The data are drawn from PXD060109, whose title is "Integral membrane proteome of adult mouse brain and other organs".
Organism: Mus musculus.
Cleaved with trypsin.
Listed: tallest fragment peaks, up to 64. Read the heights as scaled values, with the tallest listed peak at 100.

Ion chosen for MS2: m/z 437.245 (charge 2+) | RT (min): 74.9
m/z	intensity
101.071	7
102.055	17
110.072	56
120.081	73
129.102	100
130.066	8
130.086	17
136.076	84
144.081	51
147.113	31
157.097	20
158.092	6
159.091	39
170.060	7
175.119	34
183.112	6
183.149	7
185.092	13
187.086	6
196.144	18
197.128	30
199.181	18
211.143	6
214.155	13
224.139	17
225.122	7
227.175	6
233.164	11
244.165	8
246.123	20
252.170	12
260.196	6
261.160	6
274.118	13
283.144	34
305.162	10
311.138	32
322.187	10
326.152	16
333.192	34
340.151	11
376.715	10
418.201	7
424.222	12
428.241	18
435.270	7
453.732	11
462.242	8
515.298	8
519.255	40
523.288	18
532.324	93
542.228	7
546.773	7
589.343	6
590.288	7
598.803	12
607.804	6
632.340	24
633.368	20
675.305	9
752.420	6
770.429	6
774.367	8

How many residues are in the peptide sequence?
Residues: 7.

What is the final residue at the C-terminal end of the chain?
Residue: lysine (K).

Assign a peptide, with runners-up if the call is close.
QLIGEWK (confidence 99%)

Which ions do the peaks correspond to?
mz,ion
129.102,y1-H2O
519.255,y4
159.091,imm(W)
333.192,y2
147.113,y1
632.340,y5
428.241,precursor-H2O^2
523.288,b5-H2O
130.086,y1-NH3
224.139,b2-H2O
102.055,imm(E)
214.155,a2
101.071,a1
225.122,b2-NH3

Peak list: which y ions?
y1, y2, y4 and y5.

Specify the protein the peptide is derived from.
Phospholipid phosphatase-related protein type 3 (Plppr3, Q7TPB0), residues 404 to 410.

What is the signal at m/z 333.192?
The peak at m/z 333.192 belongs to y2, i.e. the last 2 residues (WK), charge 1+.

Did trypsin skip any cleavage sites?
None.